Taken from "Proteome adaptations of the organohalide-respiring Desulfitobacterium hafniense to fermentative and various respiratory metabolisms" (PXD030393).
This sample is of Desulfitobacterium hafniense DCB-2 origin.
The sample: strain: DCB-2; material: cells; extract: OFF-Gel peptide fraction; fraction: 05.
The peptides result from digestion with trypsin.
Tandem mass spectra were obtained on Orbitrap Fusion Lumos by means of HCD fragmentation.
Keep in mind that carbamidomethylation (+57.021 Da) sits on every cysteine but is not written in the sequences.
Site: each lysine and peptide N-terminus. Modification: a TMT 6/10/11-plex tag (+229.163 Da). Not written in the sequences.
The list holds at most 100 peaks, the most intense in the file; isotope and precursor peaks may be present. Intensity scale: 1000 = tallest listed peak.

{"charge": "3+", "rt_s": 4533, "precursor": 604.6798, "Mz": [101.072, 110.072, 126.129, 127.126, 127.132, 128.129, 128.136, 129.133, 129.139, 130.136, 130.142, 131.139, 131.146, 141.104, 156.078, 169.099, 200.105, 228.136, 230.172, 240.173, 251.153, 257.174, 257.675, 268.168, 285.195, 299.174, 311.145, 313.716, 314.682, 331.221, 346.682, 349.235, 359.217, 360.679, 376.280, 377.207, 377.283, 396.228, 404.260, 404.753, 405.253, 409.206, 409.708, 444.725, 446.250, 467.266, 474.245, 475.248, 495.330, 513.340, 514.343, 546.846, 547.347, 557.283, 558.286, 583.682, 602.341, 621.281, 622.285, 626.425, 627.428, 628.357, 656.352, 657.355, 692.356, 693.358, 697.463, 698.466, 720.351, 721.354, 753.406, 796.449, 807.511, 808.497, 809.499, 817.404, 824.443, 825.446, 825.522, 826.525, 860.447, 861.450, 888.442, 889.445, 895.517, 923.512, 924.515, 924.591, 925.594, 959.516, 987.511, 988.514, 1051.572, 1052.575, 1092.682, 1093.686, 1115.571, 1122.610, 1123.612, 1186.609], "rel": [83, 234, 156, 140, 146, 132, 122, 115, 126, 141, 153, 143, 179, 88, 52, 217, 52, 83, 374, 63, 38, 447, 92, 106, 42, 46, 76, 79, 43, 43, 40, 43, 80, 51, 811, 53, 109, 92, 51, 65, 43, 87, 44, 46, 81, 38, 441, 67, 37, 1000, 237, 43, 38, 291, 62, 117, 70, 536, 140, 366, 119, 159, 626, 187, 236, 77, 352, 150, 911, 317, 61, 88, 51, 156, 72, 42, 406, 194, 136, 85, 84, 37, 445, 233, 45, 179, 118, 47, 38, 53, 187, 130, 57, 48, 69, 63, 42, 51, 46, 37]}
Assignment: EDM[Oxidation]VPAVQALHK - confident, 99%
Modified residues: oxidation on M3
Error: +8.7 ppm
Explained intensity: 92%
Bond coverage: 11 of 11
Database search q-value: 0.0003
From protein: Aspartokinase (Dhaf_3659, B8FQY9)
Organism: Desulfitobacterium hafniense
Measured neutral mass: 1811.018 Da
Peak annotations: y1 +K 376.280, y2 +H 513.340, y2 2+ 257.174, y3 +L 626.425, y3 2+ 313.716, y4 +A 697.463, y4 2+ 349.235, y5 +Q 825.522, y6 +V 924.591, y8 +PA 1092.682, y8 2+ 546.846, b1 +E 359.217, b2 +D 474.245, b3 +M[Oxidation] 621.281, b4 +V 720.351, b5 +P 817.404, b6 +A 888.442, b7 +V 987.511, b8 +Q 1115.571, b9 +A 1186.609, y2-H2O 495.330, y5-NH3 808.497, y5-NH3 2+ 404.753, b3-CH4SO 557.283, b4-CH4SO 656.352, b5-CH4SO 753.406, b6-CH4SO 824.443, b7-CH4SO 923.512, b8-CH4SO 1051.572, b9-CH4SO 1122.610, a1 331.221, a2 446.250, a4 692.356, a6 860.447, a7 959.516, int(PA-CO) 141.104, int(PA) 169.099, int(QA) 200.105, int(VQ) 228.136, int(LH) 251.153, int(VPA) 268.168, int(AVQ) 299.174, int(PAVQ) 396.228, int(PAVQA) 467.266, imm. Q 101.072, imm. H 110.072, whole tag 230.172, tag reporter 126.129, tag reporter 127.126, tag reporter 127.132, tag reporter 128.129, tag reporter 128.136, tag reporter 129.133, tag reporter 129.139, tag reporter 130.136, tag reporter 130.142, tag reporter 131.139, tag reporter 131.146, y2 2+ iso1 257.675, y1 iso1 377.283, y5-NH3 2+ iso1 405.253, b2 iso1 475.248, y2 iso1 514.343, y8 2+ iso1 547.347, b3-CH4SO iso1 558.286, b3 iso1 622.285, y3 iso1 627.428, b4-CH4SO iso1 657.355, a4 iso1 693.358, y4 iso1 698.466, b4 iso1 721.354, y5-NH3 iso1 809.499, b6-CH4SO iso1 825.446, y5 iso1 826.525, a6 iso1 861.450, b6 iso1 889.445, b7-CH4SO iso1 924.515, y6 iso1 925.594, b7 iso1 988.514, b8-CH4SO iso1 1052.575, y8 iso1 1093.686, b9-CH4SO iso1 1123.612